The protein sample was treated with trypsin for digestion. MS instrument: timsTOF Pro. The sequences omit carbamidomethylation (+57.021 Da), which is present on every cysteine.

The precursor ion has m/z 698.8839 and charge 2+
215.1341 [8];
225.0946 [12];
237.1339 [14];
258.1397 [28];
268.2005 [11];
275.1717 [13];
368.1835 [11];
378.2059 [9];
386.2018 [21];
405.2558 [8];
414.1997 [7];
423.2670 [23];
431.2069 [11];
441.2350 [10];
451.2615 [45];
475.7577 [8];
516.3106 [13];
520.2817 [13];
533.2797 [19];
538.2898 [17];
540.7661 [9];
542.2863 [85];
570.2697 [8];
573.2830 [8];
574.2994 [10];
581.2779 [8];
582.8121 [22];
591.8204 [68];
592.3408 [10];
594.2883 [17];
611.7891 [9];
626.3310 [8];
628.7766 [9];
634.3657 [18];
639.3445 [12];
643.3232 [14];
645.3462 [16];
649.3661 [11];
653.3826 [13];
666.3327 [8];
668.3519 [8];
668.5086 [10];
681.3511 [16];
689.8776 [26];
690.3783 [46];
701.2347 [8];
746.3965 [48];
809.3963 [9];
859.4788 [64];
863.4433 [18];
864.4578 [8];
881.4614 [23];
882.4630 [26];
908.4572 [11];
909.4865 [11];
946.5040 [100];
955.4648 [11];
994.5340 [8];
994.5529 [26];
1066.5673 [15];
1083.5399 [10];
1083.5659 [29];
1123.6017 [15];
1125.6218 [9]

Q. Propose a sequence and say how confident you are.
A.
* TLVHSITELQQK (99%)

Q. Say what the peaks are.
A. 946.5040 = y8, 542.2863 = y9^2+, 591.8204 = y10^2+, 859.4788 = y7, 746.3965 = y6, 690.3783 = precursor-NH3^2+, 451.2615 = b4, 1083.5659 = y9, 258.1397 = y2-NH3, 994.5529 = b9, 689.8776 = precursor-H2O^2+, 881.4614 = b8, 423.2670 = a4, 582.8121 = y10-H2O^2+, 386.2018 = y3-NH3, 533.2797 = y9-H2O^2+, 538.2898 = b5, 645.3462 = y5, 237.1339 = internal VH, 520.2817 = b5-H2O, 516.3106 = y4, 275.1717 = y2, 225.0946 = internal HS, 431.2069 = internal SITE, 441.2350 = b8^2+, 215.1341 = b2

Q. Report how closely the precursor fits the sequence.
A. The mass error is -13.5 ppm, as the calculated m/z is 698.8934.